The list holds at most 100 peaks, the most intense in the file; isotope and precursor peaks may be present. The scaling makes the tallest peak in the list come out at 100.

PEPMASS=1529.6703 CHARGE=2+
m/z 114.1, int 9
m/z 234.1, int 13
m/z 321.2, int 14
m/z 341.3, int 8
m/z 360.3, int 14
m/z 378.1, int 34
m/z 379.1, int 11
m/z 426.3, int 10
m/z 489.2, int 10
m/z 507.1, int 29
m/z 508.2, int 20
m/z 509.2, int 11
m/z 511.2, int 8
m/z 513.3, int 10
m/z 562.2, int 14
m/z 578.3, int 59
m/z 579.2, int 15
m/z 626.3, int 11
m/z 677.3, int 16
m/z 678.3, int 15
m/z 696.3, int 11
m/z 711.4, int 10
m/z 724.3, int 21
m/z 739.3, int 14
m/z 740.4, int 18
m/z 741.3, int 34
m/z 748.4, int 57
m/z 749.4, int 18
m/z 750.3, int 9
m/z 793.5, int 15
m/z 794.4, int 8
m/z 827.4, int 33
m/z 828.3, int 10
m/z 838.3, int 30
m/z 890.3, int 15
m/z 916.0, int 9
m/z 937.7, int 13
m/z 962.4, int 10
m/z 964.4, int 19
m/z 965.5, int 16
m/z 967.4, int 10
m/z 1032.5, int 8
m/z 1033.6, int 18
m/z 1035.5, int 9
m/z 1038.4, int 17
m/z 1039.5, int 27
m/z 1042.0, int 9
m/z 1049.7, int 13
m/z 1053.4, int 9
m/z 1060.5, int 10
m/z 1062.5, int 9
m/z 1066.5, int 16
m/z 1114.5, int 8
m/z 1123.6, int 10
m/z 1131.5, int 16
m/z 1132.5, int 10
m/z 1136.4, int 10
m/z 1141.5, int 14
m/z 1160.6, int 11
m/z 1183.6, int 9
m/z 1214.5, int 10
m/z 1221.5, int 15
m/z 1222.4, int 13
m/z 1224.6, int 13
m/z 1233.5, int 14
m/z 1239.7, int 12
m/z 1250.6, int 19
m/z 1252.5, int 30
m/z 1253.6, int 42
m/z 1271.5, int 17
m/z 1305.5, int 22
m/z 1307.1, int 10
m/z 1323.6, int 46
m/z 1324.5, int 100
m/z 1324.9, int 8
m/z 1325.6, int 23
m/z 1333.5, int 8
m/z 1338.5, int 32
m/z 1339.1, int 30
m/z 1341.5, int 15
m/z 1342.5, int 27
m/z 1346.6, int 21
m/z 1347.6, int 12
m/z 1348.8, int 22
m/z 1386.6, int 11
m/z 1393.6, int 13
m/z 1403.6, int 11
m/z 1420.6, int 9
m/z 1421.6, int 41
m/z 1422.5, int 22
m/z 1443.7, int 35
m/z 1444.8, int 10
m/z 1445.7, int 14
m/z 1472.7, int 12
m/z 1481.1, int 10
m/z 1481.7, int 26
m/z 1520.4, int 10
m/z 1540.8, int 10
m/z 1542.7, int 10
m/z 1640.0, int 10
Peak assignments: 234.1 -> y2 | 321.2 -> y3 | 378.1 -> y4 | 507.1 -> y5 | 578.3 -> y6 | 677.3 -> y7 | 748.4 -> y8 | 964.4 -> y10 | 1346.6 -> y14 | 1443.7 -> y15 | 1540.8 -> y16 | 1062.5 -> y22++ | 1338.5 -> y27++ | 724.3 -> b6 | 838.3 -> b7 | 1221.5 -> b11 | 1421.6 -> b13 | 489.2 -> y5-H2O | 626.3 -> b6-H3PO4 | 740.4 -> b7-H3PO4 | 1123.6 -> b11-H3PO4 | 1252.5 -> b12-H3PO4 | 1333.5 -> b12-NH3 | 1323.6 -> b13-H3PO4 | 1403.6 -> b13-H2O | 1420.6 -> b14-H3PO4 | 1049.7 -> b21-H3PO4++ | 696.3 -> a6 | 1393.6 -> a13 | 379.1 -> y4 isotope | 579.2 -> y6 isotope | 749.4 -> y8 isotope | 1222.4 -> b11 isotope | 1347.6 -> y14 isotope | 1422.5 -> b13 isotope | 1444.8 -> y15 isotope
Leading candidate: (+42.01)-SSS(+79.97)PSRNPTNAEAPPPPPTSTDAVAEGSSK
Confidence: 0.50
Other candidates: (+42.01)-SS(+79.97)SPSRNPTNAEAPPPPPTSTDAVAEGSSK (prob. 0.20); (+42.01)-S(+79.97)SSPSRNPTNAEAPPPPPTSTDAVAEGSSK (prob. 0.10); (+42.01)-SSSPS(+79.97)RNPTNAEAPPPPPTSTDAVAEGSSK (prob. 0.10)
Too few site-determining ions to place the modification firmly.
Protein: Protein REVEILLE 8 (RVE8, Q8RWU3)
Species: Arabidopsis thaliana
Neutral mass: 3057.326 Da

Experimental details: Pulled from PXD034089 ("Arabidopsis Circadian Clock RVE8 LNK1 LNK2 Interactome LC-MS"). The sample originates from Arabidopsis thaliana. Sample details: material: seedlings; medium: half-strength Murashige and Skoog agar with 1% sucrose; setting: 12 h light:12 h dark, 22 °C. Analysis was carried out on Orbitrap Fusion Lumos. Low-resolution MS/MS; allow 0.5 m/z on fragment masses.